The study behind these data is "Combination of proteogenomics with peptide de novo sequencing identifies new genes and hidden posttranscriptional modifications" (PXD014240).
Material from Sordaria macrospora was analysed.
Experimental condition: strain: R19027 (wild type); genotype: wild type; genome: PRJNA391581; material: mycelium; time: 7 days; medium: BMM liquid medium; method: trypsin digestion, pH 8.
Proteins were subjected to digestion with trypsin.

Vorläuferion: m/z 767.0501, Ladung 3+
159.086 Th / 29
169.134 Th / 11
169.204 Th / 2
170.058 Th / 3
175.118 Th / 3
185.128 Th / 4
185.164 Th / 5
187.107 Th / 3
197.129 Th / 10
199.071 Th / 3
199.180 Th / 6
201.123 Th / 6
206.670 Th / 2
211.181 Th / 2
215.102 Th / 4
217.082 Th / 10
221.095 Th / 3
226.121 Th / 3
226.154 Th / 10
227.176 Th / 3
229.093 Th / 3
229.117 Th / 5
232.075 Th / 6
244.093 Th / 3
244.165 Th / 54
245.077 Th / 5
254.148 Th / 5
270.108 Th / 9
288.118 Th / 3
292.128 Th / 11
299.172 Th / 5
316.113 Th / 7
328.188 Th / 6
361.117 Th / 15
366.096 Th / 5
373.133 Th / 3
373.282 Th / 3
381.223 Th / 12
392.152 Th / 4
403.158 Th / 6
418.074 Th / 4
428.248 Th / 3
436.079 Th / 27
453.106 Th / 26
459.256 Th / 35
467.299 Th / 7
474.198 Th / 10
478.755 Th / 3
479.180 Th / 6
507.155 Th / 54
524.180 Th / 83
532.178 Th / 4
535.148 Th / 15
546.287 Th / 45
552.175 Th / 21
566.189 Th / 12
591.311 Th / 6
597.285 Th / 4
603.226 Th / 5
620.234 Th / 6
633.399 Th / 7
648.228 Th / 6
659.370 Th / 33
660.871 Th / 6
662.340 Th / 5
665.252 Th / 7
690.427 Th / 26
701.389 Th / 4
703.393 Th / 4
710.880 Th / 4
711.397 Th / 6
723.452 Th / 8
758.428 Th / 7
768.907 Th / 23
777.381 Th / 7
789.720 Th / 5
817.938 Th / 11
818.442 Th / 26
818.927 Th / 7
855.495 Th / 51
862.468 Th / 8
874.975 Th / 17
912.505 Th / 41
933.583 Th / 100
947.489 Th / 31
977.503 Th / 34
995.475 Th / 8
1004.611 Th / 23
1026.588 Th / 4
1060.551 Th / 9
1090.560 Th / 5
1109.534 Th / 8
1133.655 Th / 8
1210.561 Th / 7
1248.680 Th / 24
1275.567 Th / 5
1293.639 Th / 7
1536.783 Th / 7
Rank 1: WC[Trioxidation]DVLVDTADEAPLTKLHPK (prob. 90%)
Mods: trioxidation on C2; Calculated monoisotopic mass: 2298.1202 Da; Mass error: +3.6 ppm; Matched intensity: 36%; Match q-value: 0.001; Protein's organism: Sordaria macrospora; Order taken from the database: W1-D3, V6-D7, T8-A9, P13-L14, T15-L17, P19-K20
Fragment matches:
* 226.15 = y2-H2O
* 244.17 = y2
* 270.11 = int. DTA-H2O
* 288.12 = int. DTA
* 316.11 = int. ADE
* 328.19 = int. DVL
* 366.10 = int. C[Trioxidation]DV
* 381.22 = y3
* 453.11 = b3
* 467.30 = y8^2+
* 479.18 = int. C[Trioxidation]DVL
* 524.18 = a4
* 552.18 = b4
* 665.25 = b5
* 690.43 = int. PLTKLH
* 710.88 = y13^2+
* 723.45 = y6
* 817.94 = y15^2+
* 933.58 = y8
* 1004.61 = y9
* 1133.66 = y10
* 1248.68 = y11